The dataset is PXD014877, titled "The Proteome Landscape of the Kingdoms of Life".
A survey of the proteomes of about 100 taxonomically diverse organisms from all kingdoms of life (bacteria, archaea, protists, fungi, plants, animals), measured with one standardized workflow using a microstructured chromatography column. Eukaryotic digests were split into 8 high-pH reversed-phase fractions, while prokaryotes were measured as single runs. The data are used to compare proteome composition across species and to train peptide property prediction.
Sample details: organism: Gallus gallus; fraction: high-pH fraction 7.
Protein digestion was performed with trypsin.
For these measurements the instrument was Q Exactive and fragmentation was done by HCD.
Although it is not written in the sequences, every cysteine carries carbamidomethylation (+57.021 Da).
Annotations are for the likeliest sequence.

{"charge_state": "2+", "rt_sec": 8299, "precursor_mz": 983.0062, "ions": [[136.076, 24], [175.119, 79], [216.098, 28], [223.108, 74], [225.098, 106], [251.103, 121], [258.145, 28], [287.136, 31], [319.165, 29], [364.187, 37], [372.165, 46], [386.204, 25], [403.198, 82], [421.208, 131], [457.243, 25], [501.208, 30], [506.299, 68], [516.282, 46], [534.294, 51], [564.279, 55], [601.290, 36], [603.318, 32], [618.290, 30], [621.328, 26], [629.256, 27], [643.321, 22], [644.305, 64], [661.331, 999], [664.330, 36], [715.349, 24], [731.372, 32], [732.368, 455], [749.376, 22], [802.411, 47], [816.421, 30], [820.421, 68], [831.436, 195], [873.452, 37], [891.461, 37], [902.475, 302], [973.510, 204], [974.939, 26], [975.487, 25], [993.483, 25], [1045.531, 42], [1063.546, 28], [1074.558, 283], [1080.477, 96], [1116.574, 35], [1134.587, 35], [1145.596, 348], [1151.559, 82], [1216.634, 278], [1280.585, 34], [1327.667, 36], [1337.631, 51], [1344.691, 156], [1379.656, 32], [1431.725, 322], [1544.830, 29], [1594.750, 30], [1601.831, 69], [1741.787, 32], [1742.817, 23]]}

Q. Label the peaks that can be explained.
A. 175.12 = y1 +R | 564.28 = y4 +PYE | 661.33 = y5 +P | 732.37 = y6 +A | 831.44 = y7 +V | 902.48 = y8 +A | 973.51 = y9 +A | 1074.56 = y10 +T | 1145.60 = y11 +A | 1216.63 = y12 +A | 1344.69 = y13 +Q | 1431.73 = y14 +S | 1601.83 = y16 +GL | 251.10 = b2 +SY | 364.19 = b3 +L | 421.21 = b4 +G | 534.29 = b5 +L | 621.33 = b6 +S | 820.42 = b8 +QA | 891.46 = b9 +A | 1063.55 = b11 +TA | 1134.59 = b12 +A | 287.14 = y2-NH3 | 643.32 = y5-H2O | 644.31 = y5-NH3 | 1327.67 = y13-NH3 | 664.33 = y13-NH3^2 | 403.20 = b4-H2O | 516.28 = b5-H2O | 603.32 = b6-H2O | 731.37 = b7-H2O | 802.41 = b8-H2O | 873.45 = b9-H2O | 975.49 = b10-NH3 | 1045.53 = b11-H2O | 1116.57 = b12-H2O | 223.11 = a2 | 506.30 = a5 | 216.10 = internal SQ | 258.15 = internal GLS | 386.20 = internal GLSQ | 136.08 = Y immonium

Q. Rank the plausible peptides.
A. SYLGLSQAATAAVAPPYER (high)

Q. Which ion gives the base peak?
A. The peak at m/z 661.331 is the ion y5, which here means the last 5 residues (PPYER), charge 1+.

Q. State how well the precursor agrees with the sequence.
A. Calc. m/z 983.0074, error -1.3 ppm.

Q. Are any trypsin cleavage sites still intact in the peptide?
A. None.